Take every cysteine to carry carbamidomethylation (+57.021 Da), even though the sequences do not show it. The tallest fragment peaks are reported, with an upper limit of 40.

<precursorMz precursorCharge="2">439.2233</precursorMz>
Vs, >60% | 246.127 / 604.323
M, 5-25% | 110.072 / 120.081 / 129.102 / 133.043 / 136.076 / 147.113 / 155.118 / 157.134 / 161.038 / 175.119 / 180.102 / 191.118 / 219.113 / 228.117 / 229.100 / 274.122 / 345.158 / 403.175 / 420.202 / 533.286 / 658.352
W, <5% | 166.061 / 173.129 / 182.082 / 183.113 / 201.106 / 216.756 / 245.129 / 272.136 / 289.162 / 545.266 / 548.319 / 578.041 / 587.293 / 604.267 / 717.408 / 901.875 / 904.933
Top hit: CIAIMNR - 99%
Modifications: only the fixed ones
Molecular formula: C35H64N12O10S2
Precursor mass error: +1.2 ppm
Share of listed intensity explained: 65%
Backbone bonds with an ion: 6 of 6
Organism: Phaffia rhodozyma
Precursor neutral mass: 876.432 Da
Labelled peaks:
y1 +R 175.12
y2 +N 289.16
y3 +M 420.20
y4 +I 533.29
y5 +A 604.32
y6 +I 717.41
b2 +CI 274.12
b3 +A 345.16
y2-NH3 272.14
y3-NH3 403.18
y5-NH3 587.29
a1 133.04
a2 246.13

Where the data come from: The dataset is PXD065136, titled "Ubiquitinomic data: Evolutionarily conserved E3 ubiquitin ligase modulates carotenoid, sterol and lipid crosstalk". The sample was sourced from Phaffia rhodozyma. Experimental condition: strain: CBS 6938; material: cells; time: 12 h culture; extract: K-ε-GG ubiquitin remnant peptide enrichment. Proteolysis: trypsin. Instrument: Q Exactive HF-X, HCD.